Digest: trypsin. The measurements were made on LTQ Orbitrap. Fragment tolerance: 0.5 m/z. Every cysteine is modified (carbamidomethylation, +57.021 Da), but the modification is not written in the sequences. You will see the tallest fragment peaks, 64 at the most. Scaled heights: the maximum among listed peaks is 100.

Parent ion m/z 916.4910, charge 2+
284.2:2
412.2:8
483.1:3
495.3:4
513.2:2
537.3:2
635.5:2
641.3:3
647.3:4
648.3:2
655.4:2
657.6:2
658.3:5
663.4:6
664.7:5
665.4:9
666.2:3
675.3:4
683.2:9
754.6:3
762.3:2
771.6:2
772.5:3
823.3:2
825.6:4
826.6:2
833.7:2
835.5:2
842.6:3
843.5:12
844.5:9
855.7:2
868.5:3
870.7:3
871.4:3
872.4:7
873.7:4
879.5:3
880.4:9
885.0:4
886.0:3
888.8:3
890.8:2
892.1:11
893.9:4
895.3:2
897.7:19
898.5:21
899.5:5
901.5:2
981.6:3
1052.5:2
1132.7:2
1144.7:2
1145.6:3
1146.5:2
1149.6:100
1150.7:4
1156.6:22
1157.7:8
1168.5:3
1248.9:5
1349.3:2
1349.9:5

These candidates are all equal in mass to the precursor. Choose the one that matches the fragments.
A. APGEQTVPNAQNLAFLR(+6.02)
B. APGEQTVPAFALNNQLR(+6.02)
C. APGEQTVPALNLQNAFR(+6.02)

APGEQTVPALNLQNAFR(+6.02), candidate C. Ion matches (b and y): 7 for A, 8 for B and 12 for C.

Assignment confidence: 99%
Assigned peaks: 1149.6 is y10, 683.2 is b7, 665.4 is b7-H2O, 1248.9 is y11, 1349.9 is y12, 495.3 is y4-H2O, 1150.7 is y10 13C, 868.5 is y7, 641.3 is y5, 754.6 is y6, 666.2 is b7-H2O 13C, 981.6 is y8, 1132.7 is y10-NH3, 762.3 is b8-H2O, 1052.5 is y9, 513.2 is y4